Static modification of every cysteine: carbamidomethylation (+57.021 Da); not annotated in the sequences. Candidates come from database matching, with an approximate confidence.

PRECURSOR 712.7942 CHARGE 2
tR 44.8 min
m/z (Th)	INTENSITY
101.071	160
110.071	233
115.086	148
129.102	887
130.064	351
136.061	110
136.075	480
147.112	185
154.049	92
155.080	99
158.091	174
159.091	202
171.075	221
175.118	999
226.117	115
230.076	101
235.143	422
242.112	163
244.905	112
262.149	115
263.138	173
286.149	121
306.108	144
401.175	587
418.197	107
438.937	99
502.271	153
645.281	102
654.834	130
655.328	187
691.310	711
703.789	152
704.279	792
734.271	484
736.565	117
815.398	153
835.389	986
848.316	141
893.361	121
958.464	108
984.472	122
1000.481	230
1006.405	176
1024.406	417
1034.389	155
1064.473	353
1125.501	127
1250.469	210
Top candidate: REDMSDNWSER, almost certain
Cleavages seen: 7 of 10; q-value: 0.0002; Protein: Spectrin beta chain (MEDL_33066, A0A8S3SNE2); Location: 1917-1927; Neutral mass: 1423.574 Da; Order not shown by the fragments: R1-E2, S5-D6, S9-E10
Fragment matches: 175.118 = y1 | 691.310 = y5 | 893.361 = y7 | 1024.406 = y8 | 286.149 = b2 | 401.175 = b3 | 734.271 = b6 | 848.316 = b7 | 1034.389 = b8 | 1250.469 = b10 | 158.091 = y1-NH3 | 1006.405 = y8-H2O | 703.789 = prec-H2O(2+) | 704.279 = prec-NH3(2+) | 230.076 = int. DN | 159.091 = imm. W

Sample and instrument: Sample origin: Mytilus edulis. Experimental condition: material: digestive gland mitochondria; extract: phosphoprotein enrichment; treatment: normoxic control. The sample was digested using trypsin. Instrument | Q Exactive.